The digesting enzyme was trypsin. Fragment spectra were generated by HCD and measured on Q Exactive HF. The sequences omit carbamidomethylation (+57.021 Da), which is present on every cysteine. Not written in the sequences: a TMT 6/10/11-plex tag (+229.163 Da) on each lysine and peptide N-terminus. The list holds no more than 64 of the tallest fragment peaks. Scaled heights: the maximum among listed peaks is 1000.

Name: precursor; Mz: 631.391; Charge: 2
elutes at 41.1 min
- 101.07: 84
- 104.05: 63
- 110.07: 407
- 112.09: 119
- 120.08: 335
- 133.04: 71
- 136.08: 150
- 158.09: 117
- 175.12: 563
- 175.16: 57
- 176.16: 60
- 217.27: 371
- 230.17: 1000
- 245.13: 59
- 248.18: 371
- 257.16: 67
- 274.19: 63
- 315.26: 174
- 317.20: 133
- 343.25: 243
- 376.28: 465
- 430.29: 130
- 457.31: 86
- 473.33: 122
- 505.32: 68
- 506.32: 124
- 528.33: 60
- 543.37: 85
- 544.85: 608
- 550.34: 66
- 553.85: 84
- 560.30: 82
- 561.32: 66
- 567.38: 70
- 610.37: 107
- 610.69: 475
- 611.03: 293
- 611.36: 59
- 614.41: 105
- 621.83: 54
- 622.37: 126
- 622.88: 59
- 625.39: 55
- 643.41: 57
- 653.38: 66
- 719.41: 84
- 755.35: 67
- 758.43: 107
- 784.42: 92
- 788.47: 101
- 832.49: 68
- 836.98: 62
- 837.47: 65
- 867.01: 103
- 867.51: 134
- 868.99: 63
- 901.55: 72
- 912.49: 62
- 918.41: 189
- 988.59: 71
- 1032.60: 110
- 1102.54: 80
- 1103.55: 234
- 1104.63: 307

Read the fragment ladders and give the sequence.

The 2+ precursor at m/z 631.391 corresponds to a neutral mass of 1260.767 Da.

y ions in order from the C-terminus, measured from water plus a proton (19.018):
y1 175.12: +156.10 = R
y2 274.19: +99.07 = V
y(n) 719.41: +445.22 = a gap, not read here
y(n) 832.49: +113.08 = L/I
Between the last y ion and the whole peptide (MH+): 429.28 = possibly L/I + S, or T + V, after taking off the terminal +229.16 (order not shown)

b ions: N-terminus first, starting mass one proton (1.007):
b1 317.20: +316.19 = S with the terminal +229.16
b2 430.29: +113.09 = L/I
b3 543.37: +113.08 = L/I
b4 614.41: +71.04 = A
b6 788.47: +174.06 = tentatively S + S
b7 901.55: +113.08 = L/I
b8 988.59: +87.04 = S
From the last b ion to the whole peptide (MH+ - H2O): 255.17 = possibly R + V (order not shown)

From these steps alone: SLLA[174.06 Da]LSVR. L stands for leucine or isoleucine, which have the same mass.

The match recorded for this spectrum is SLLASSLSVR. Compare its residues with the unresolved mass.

174.06: SS, 174.064 by calculation
The whole peptide comes to 1260.760 Da, against 1260.767 measured.

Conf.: 99%
Peak assignments:
112.09  imm(R-NH3)
158.09  y1-NH3+
175.12  y1+
230.17  whole tag
257.16  y2-NH3+
274.19  y2+
317.20  b1+
430.29  b2+
543.37  b3+
614.41  b4+
622.88  parent-NH3++
719.41  y7+
788.47  b6+
832.49  y8+
901.55  b7+
988.59  b8+
Further peaks fit a co-eluting peptide: IYFMAGSSR (2+), giving b2+ 506.32, b3+ 653.38, y7+ 755.35, b4+ 784.42, b6+ 912.49, y8+ 918.41